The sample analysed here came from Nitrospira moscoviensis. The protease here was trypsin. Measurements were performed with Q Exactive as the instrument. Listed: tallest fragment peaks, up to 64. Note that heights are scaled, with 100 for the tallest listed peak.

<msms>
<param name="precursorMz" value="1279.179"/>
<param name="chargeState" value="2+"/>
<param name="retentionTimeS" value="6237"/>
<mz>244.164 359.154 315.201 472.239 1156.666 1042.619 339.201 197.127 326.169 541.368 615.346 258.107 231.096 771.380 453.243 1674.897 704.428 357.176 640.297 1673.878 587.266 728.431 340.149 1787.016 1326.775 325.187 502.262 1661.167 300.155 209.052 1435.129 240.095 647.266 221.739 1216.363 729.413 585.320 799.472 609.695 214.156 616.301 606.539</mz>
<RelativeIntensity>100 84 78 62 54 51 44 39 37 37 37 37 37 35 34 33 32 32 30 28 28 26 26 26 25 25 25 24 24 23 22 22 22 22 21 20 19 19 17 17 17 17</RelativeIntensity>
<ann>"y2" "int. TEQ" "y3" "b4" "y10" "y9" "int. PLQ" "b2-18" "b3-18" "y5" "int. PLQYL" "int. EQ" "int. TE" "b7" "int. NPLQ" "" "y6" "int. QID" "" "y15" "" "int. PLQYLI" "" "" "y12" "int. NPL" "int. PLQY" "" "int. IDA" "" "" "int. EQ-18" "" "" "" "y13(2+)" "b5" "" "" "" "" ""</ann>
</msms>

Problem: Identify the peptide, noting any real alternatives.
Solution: ITEQIDALDTMAVNPLQYLIAPK [confident, 99%]

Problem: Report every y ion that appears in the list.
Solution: y2, y3, y5, y6, y9, y10, y12, y13 and y15.

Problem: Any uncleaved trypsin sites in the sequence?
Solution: Missed cleavages: none.